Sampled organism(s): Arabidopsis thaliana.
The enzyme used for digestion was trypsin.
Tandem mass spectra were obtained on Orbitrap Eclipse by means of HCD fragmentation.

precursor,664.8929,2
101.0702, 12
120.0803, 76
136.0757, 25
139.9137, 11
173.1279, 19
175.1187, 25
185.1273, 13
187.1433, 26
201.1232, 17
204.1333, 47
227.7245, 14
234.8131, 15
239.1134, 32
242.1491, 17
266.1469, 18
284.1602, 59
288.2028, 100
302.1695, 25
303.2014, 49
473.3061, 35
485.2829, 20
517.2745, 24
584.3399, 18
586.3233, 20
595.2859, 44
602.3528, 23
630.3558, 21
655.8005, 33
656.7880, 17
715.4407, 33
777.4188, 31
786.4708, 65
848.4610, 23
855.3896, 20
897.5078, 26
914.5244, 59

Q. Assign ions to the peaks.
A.
  204.1333 y_2
  303.2014 y_3
  473.3061 y_5
  602.3528 y_6
  715.4407 y_7
  786.4708 y_8
  914.5244 y_9
  201.1232 b_2
  302.1695 b_3
  584.3399 y_6-H2O
  897.5078 y_9-NH3
  284.1602 b_3-H2O
  173.1279 a_2
  185.1273 int(AL)
  242.1491 int(LQ)
  101.0702 Q immonium

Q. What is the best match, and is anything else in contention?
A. LSTLQALEGIVGK
Chance of being right: 99%

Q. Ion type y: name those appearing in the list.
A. y2, y3, y5, y6, y7, y8 and y9.